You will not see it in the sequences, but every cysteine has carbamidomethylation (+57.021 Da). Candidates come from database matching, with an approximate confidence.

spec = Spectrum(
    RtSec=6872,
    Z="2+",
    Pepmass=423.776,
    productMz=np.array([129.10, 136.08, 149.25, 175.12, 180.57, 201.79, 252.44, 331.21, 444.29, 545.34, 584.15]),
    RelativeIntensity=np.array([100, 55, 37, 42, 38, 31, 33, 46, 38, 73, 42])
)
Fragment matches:
129.10 → y1-H2O
136.08 → imm Y
First choice: KPVLVYK
Confidence: 25%

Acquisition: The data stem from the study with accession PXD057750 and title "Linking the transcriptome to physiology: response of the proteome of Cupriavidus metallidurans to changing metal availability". The sample was sourced from Cupriavidus metallidurans CH34. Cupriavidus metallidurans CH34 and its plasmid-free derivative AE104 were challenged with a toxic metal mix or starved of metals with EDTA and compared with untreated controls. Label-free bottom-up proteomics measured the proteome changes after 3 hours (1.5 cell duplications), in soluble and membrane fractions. Sample conditions: medium: Tris-buffered mineral salt medium with sodium gluconate. The sample was digested using trypsin. Spectra were acquired by HCD fragmentation; the instrument was Orbitrap Exploris 480.